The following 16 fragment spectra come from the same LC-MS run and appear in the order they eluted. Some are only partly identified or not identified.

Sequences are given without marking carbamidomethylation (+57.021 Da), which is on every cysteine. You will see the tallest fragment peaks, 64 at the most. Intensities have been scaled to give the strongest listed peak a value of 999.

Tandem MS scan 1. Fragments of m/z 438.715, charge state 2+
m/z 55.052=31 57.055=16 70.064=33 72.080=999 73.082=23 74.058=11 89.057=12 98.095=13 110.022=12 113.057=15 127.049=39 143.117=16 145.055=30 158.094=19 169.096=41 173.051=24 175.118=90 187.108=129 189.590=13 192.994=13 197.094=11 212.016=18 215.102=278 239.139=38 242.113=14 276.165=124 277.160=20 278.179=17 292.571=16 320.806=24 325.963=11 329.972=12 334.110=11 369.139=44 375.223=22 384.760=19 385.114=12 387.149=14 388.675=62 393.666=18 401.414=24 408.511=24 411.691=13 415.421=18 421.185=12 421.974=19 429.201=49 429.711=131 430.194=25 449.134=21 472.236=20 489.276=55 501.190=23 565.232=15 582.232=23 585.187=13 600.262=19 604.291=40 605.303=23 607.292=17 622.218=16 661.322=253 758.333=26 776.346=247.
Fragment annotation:
- 175.118: y1
- 276.165: y2
- 489.276: y4
- 661.322: y6
- 776.346: y7
- 388.675: y7²⁺
- 215.102: b2
- 387.149: b4
- 501.190: b5
- 600.262: b6
- 158.094: y1-NH3
- 758.333: y7-H2O
- 197.094: b2-H2O
- 369.139: b4-H2O
- 187.108: a2
- 72.080: imm. V
- 74.058: imm. T
Call: VDGDNVTR with an M+1 precursor
Match confidence: confident, 98%

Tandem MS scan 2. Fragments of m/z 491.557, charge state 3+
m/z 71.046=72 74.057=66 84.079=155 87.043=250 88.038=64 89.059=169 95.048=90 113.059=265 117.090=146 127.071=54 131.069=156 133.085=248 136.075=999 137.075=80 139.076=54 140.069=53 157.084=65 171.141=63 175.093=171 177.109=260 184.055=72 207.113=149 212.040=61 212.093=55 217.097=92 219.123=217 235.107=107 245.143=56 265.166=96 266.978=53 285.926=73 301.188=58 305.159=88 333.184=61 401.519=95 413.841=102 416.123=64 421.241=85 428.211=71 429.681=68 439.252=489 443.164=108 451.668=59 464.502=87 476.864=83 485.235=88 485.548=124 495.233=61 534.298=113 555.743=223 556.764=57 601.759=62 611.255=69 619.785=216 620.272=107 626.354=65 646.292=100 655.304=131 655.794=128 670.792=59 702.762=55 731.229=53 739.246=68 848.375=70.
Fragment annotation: no assignments
Call: none found

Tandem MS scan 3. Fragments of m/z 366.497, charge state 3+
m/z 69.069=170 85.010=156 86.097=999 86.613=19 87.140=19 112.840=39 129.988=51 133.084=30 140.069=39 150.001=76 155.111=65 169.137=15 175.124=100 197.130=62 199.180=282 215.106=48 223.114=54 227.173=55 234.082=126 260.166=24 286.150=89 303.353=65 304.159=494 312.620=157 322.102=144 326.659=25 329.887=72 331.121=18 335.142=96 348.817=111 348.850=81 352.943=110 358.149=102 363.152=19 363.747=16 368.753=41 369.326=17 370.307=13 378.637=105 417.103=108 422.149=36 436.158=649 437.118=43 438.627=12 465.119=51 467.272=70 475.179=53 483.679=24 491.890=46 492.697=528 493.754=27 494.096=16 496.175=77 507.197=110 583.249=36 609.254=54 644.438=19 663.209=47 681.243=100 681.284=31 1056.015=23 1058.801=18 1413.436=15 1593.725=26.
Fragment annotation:
- 304.159: y2
- 322.102: y5²⁺
- 378.637: y6²⁺
- 436.158: y7²⁺
- 492.697: y8²⁺
- 227.173: b2
- 286.150: y2-H2O
- 199.180: a2
- 86.097: imm. L/I
Call: LIDLDADER with a calcium ion in place of two protons (+37.947 Da) (unlocalised)
Match confidence: leaning, 80%

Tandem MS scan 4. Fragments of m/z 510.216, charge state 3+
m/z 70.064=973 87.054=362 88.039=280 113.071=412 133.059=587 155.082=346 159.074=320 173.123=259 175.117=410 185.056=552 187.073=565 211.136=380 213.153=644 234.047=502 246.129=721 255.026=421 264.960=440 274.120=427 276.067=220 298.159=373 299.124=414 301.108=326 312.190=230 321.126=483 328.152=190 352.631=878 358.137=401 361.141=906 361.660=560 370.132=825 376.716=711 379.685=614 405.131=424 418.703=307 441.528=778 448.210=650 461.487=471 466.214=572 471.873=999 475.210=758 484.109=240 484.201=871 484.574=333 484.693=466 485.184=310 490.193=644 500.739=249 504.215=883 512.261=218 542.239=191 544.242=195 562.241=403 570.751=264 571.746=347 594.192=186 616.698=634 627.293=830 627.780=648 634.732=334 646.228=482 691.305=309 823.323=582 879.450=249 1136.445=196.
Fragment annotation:
- 175.117: y1
- 542.239: y10²⁺
- 570.751: y11²⁺
- 627.293: y12²⁺
- 471.873: y13³⁺
- 276.067: b2
- 544.242: y5-H2O
- 562.241: y11-NH3²⁺
- 485.184: b5-H2O
- 88.039: a1
- 504.215: precursor-H2O³⁺
Call: DCLGGVVVEGENSR + a calcium ion in place of two protons (+37.947 Da) (site open)
Match confidence: doubtful, 30%

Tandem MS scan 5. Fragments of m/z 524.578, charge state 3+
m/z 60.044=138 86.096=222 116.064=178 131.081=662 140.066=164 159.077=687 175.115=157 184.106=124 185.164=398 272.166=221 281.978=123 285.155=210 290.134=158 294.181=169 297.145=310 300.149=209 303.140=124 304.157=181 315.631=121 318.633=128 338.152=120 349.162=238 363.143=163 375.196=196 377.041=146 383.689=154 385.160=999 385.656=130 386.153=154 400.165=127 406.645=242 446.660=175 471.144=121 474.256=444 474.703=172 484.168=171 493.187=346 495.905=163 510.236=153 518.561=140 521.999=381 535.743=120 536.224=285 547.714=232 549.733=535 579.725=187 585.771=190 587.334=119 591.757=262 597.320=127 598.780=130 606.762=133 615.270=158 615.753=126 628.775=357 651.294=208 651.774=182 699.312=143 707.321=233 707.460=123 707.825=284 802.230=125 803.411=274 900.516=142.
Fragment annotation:
- 304.157: y2
- 375.196: y3
- 294.181: y5²⁺
- 803.411: y7
- 615.270: y11²⁺
- 707.321: y13²⁺
- 159.077: b2
- 272.166: b3
- 606.762: y11-NH3²⁺
- 60.044: a1
- 131.081: a2
- 86.096: imm. L/I
- 707.825: y13²⁺ M+1
Call: SALAATTDSELVAER + a calcium ion in place of two protons (+37.947 Da) (site open)
Match confidence: fairly confident, 90%

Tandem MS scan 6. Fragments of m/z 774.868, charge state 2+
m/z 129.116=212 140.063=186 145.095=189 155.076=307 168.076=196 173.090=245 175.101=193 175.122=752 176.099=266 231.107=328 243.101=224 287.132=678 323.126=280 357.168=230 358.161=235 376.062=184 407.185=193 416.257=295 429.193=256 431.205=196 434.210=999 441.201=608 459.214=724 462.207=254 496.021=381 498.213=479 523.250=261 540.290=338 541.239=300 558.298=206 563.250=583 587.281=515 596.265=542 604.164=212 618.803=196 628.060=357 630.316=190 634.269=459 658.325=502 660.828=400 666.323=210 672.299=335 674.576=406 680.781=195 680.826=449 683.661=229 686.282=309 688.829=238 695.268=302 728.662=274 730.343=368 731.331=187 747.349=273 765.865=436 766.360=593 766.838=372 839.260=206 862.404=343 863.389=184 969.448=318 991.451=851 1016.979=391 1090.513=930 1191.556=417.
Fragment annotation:
- 175.122: y1
- 434.210: y3
- 563.250: y4
- 862.404: y7
- 991.451: y8
- 1090.513: y9
- 1191.556: y10
- 688.829: y12²⁺
- 173.090: b2
- 459.214: b5
- 558.298: b6
- 658.325: y5-H2O
- 730.343: y6-NH3
- 587.281: y10-H2O²⁺
- 441.201: b5-H2O
- 969.448: b10-NH3
- 145.095: a2
- 765.865: precursor-H2O²⁺
- 766.360: precursor-NH3²⁺
- 287.132: internal TGQ
- 429.193: internal EDAL
Call: ATGQTVEDALEMQR
Match confidence: confident, 99%

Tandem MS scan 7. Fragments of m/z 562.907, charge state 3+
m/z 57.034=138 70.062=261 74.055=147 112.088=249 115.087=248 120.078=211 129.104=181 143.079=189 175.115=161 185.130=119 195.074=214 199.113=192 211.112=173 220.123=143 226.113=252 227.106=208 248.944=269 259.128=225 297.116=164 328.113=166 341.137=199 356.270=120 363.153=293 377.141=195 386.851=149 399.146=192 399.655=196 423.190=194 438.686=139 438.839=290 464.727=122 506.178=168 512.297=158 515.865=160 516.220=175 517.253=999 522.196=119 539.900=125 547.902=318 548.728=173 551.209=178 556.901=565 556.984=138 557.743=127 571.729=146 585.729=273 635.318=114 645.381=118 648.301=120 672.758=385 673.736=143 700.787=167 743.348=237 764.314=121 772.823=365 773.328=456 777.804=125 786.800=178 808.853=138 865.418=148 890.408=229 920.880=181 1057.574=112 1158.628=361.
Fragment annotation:
- 175.115: y1
- 517.253: y4
- 259.128: y4²⁺
- 743.348: y6
- 890.408: y7
- 522.196: y8²⁺
- 672.758: y11²⁺
- 772.823: y13²⁺
- 143.079: b2
- 764.314: y13-NH3²⁺
- 226.113: b3-H2O
- 115.087: a2
- 556.901: precursor-H2O³⁺
- 70.062: imm. P
- 120.078: imm. F
- 773.328: y13²⁺ M+1
Call: AATVAETDFPEPMNR with a calcium ion in place of two protons (+37.947 Da); the site is not settled
Match confidence: tentative, 40%

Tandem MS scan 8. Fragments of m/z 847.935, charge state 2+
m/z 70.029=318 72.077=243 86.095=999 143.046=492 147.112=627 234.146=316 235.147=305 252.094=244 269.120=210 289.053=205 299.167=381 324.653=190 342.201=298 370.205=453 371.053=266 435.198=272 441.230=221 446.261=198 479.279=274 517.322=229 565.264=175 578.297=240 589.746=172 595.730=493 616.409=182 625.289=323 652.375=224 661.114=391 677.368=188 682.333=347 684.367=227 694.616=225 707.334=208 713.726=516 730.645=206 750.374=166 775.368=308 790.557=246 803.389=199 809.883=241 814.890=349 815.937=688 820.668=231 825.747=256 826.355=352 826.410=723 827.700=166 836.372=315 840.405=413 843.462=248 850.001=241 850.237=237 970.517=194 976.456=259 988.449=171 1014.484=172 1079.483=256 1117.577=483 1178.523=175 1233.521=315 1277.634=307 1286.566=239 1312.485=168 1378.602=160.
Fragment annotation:
- 147.112: y1
- 234.146: y2
- 517.322: y5
- 616.409: y6
- 1117.577: y11
- 299.167: b3
- 370.205: b4
- 578.297: b6
- 707.334: b7
- 836.372: b8
- 1079.483: b11
- 1178.523: b12
- 625.289: b13²⁺
- 970.517: y10-H2O
- 86.095: imm. L/I
Call: (carb)-AAIAAHEEGADVAIVSK
Match confidence: fairly confident, 85%

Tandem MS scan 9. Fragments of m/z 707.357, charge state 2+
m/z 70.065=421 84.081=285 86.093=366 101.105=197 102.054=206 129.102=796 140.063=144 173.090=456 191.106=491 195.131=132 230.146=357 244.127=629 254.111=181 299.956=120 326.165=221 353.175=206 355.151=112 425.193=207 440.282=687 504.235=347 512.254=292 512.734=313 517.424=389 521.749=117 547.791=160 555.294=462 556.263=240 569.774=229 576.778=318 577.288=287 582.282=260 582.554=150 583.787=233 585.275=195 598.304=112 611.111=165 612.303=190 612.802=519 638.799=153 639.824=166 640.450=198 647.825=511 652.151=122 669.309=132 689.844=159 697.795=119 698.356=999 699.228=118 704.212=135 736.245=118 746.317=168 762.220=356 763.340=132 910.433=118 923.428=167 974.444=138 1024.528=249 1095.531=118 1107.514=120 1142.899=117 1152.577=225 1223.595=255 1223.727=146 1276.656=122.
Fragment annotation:
- 191.106: y2
- 974.444: y9
- 230.146: b2
- 440.282: b4
- 910.433: b8
- 1152.577: b10
- 576.778: b10²⁺
- 1223.595: b11
- 612.303: b11²⁺
- 647.825: b12²⁺
- 102.054: y1-H2O
- 173.090: y2-H2O
- 244.127: y3-H2O
- 1276.656: b12-H2O
- 101.105: a1
- 698.356: precursor-H2O²⁺
- 326.165: internal PID
- 70.065: imm. P
- 84.081: imm. K-NH3
- 86.093: imm. L/I
Call: KTPIDPEELEAAT
Match confidence: tentative, 40%

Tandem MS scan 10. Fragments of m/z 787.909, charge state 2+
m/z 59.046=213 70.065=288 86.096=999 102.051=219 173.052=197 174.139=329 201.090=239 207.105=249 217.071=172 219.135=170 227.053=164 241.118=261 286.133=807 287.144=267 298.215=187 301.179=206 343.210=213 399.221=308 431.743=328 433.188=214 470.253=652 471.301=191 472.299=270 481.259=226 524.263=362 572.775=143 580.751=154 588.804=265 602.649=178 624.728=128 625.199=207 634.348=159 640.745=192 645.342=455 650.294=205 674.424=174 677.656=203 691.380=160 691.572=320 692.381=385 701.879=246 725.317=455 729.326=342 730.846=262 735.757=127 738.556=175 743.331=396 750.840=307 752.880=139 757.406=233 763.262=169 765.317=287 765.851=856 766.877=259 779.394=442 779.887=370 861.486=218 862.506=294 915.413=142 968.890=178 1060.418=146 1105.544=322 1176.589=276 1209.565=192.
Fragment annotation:
- 343.210: y3
- 471.301: y4
- 691.380: y6
- 861.486: y8
- 1105.544: y10
- 1176.589: y11
- 588.804: y11²⁺
- 645.342: y12²⁺
- 701.879: y13²⁺
- 173.052: b1
- 286.133: b2
- 399.221: b3
- 470.253: b4
- 779.394: precursor-NH3²⁺
- 70.065: imm. P
- 86.096: imm. L/I
Call: (carb)-EILAEDGIGYKPAR
Match confidence: fairly confident, 90%

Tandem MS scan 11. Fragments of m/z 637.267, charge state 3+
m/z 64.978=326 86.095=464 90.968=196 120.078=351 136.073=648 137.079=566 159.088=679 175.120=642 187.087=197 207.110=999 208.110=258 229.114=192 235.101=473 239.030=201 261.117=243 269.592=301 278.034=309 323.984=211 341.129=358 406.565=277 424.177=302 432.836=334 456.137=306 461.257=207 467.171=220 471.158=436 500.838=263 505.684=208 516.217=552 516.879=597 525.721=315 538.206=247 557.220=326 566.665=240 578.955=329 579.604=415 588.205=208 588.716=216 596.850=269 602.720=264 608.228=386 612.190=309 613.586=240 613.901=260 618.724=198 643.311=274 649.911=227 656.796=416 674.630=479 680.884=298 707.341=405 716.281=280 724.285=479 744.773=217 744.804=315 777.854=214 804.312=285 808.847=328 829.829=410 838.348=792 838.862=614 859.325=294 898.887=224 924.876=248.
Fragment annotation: no assignments
Call: none found

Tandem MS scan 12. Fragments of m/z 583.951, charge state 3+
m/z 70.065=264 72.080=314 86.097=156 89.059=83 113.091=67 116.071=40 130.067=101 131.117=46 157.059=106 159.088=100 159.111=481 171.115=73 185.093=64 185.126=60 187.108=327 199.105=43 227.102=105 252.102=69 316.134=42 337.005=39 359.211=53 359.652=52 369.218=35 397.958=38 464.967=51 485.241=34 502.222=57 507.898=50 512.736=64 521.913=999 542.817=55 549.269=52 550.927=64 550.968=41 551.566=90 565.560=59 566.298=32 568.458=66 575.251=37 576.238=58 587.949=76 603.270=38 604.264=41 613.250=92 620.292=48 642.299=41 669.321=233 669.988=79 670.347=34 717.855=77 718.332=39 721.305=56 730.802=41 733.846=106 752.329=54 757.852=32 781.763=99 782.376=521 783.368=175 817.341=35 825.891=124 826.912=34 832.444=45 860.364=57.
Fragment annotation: no assignments
Call: unknown

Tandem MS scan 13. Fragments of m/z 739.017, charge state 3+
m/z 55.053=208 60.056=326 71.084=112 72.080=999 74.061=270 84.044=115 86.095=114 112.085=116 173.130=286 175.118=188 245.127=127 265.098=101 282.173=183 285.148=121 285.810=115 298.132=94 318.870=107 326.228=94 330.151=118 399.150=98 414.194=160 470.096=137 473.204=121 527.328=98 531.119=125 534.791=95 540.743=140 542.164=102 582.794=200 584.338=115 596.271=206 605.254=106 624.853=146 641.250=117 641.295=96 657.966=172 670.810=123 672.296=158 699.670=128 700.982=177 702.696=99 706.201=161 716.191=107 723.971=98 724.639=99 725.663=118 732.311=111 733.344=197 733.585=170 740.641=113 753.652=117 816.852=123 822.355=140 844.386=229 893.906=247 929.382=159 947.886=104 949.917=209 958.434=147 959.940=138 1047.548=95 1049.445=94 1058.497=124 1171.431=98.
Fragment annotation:
- 175.118: y1
- 527.328: y5
- 844.386: y17²⁺
- 893.906: y18²⁺
- 958.434: y19²⁺
- 1058.497: y21²⁺
- 949.917: y19-NH3²⁺
- 173.130: a2
- 733.344: precursor-NH3³⁺
- 72.080: imm. V
- 74.061: imm. T
- 84.044: imm. E-H2O
- 86.095: imm. L/I
Call: VTVEVGTQANDGAFGFGPAAIR + a calcium ion in place of two protons (+37.947 Da) (site open)
Match confidence: tentative, 40%

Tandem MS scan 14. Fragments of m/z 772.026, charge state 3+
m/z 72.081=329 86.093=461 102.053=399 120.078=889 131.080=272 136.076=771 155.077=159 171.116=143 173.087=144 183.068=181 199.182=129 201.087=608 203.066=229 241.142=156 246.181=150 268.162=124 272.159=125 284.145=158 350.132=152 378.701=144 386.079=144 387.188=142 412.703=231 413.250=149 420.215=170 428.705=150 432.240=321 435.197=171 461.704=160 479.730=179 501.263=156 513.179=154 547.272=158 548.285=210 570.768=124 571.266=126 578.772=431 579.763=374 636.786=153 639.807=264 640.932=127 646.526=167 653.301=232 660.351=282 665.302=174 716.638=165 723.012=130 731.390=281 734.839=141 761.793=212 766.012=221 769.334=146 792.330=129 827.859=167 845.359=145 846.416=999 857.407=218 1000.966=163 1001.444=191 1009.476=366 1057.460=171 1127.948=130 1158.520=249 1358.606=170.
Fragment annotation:
- 246.181: y2
- 432.240: y4
- 547.272: y5
- 660.351: y6
- 731.390: y7
- 846.416: y8
- 1009.476: y9
- 578.772: y10²⁺
- 1358.606: y12
- 1000.966: y18²⁺
- 201.087: b2
- 1158.520: b11
- 579.763: b11²⁺
- 653.301: b12²⁺
- 734.839: b13²⁺
- 827.859: b15²⁺
- 769.334: b7-NH3
- 570.768: b11-H2O²⁺
- 102.053: a1
- 766.012: precursor-H2O³⁺
- 203.066: internal SD
- 350.132: internal SDF
- 413.250: internal KNVA
- 72.081: imm. V
- 136.076: imm. Y
- 571.266: b11-H2O²⁺ M+1
Call: EALN(deam)DKNVASDFYDALDGEVK
Match confidence: leaning, 65%
Alternative assignments: EALNDKN(deam)VASDFYDALDGEVK [doubtful, 30%]
The doubt is over which residue is modified.

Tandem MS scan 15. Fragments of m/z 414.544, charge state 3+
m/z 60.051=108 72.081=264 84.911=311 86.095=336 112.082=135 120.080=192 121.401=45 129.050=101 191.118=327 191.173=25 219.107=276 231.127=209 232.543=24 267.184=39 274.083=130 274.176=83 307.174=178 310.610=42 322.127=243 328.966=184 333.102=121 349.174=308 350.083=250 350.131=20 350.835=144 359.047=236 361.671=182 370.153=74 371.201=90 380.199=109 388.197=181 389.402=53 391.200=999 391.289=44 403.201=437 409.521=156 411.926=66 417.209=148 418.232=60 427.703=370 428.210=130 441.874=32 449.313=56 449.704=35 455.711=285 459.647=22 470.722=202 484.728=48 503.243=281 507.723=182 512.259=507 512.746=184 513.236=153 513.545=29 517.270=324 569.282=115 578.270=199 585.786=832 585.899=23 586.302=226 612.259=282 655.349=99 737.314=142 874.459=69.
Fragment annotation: no assignments
Call: no peptide assigned

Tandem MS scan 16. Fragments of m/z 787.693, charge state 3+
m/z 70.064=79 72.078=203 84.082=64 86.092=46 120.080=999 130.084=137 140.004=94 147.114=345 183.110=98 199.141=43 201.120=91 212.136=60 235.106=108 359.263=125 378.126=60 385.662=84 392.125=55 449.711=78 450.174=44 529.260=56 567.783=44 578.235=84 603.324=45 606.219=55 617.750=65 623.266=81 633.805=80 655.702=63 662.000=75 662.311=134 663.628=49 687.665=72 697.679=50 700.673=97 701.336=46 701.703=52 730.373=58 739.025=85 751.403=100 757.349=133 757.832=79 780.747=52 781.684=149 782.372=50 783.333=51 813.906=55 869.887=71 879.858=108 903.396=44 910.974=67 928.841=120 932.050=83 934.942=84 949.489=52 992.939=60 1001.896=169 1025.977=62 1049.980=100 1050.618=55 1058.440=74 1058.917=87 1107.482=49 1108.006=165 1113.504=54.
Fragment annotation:
- 147.114: y1
- 359.263: y3
- 603.324: y5
- 757.349: y13²⁺
- 813.906: y14²⁺
- 934.942: y16²⁺
- 1049.980: y18²⁺
- 1107.482: y19²⁺
- 378.126: b3
- 130.084: y1-NH3
- 869.887: y15-NH3²⁺
- 235.106: a2
- 781.684: precursor-H2O³⁺
- 199.141: internal VV
- 70.064: imm. P
- 72.078: imm. V
- 120.080: imm. F
Call: FDDDLELPLVVSDDFEDLVK with a calcium ion in place of two protons (+37.947 Da) (unlocalised)
Match confidence: tentative, 40%

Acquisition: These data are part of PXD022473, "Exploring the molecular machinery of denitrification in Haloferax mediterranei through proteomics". Source species: Haloferax mediterranei ATCC 33500. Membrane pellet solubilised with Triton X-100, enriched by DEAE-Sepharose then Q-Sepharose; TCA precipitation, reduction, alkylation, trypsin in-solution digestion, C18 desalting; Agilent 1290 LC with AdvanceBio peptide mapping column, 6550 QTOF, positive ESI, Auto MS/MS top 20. Experimental condition: strain: R-4 (ATCC 33500); material: membrane fraction (detergent micelles); genotype: wild type; treatment: anaerobic with 50 mM nitrate (denitrifying); time: 6 days anaerobic incubation; medium: 20% salt water with 0.5% yeast extract; extract: Triton X-100 solubilised membrane proteins; method: reversed-phase peptide LC, positive ESI QTOF, Auto MS/MS. The protease used was trypsin. Fragmented using CID.